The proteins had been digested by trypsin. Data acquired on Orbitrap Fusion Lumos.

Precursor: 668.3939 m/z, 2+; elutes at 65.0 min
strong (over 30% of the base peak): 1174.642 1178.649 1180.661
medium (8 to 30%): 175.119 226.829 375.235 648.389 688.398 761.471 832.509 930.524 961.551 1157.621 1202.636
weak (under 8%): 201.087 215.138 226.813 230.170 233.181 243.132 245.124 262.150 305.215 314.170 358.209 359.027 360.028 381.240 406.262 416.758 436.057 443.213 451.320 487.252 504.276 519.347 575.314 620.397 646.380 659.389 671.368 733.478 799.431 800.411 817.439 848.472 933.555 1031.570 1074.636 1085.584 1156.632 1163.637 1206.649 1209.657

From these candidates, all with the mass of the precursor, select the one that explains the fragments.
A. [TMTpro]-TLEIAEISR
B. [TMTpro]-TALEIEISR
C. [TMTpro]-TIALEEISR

Which one? A, [TMTpro]-TLEIAEISR. Count of matched b and y ions: 15 for A, 9 for B and 11 for C.

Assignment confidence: near certain, 99%
Labelled peaks:
mz,ion
961.55,b_6
648.39,b_3
375.24,y_3
688.40,y_6
175.12,y_1
761.47,b_4
930.52,y_8
832.51,b_5
406.26,b_1
659.39,parent-H2O 2+
245.12,y_2-NH3
817.44,y_7
262.15,y_2
575.31,y_5
519.35,b_2
305.22,cleaved tag
933.56,a_6
314.17,internal EIA
1074.64,b_7
358.21,y_3-NH3
620.40,a_3
733.48,a_4
487.25,y_4-NH3
799.43,y_7-H2O
800.41,y_7-NH3
504.28,y_4
443.21,internal EIAE
671.37,y_6-NH3